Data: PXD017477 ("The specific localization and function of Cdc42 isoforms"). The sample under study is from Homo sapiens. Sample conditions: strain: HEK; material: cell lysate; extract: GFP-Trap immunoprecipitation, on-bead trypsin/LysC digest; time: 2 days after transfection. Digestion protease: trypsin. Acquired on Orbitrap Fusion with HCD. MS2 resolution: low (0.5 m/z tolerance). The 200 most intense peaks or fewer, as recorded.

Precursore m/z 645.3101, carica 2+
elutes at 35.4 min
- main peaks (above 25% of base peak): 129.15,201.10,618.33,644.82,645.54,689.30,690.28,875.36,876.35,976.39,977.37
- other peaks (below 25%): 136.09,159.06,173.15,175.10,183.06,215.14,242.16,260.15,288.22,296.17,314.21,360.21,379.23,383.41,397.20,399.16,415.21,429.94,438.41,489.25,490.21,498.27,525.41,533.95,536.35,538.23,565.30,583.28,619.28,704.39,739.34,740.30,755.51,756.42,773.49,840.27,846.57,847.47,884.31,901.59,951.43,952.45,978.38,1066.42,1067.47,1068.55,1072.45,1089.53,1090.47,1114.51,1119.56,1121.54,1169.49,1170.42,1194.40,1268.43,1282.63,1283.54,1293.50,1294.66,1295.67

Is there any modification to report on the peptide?
None to report.

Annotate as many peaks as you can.
y1 (175.10); y3 (360.21); y4 (489.25); y5 (618.33); y6 (689.30); y7 (875.36); y7^2+ (438.41); y8 (976.39); y9 (1089.53); b2 (201.10); b3 (314.21); b4 (415.21); y9-NH3 (1072.45); y9-H2O^2+ (536.35); b2-H2O (183.06); b3-H2O (296.17); b4-H2O (397.20); b5-H2O (583.28); a2 (173.15); imm(W) (159.06); y4 13C (490.21); y5 13C (619.28); y6 13C (690.28); y7 13C (876.35); y8 13C (977.37); y9 13C (1090.47)

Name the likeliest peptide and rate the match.
EALTWAEEGQR
Confidence: 0.99

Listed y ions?
y1, y3, y4, y5, y6, y7, y8 and y9.

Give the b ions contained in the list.
b2, b3 and b4.

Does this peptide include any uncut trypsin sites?
No.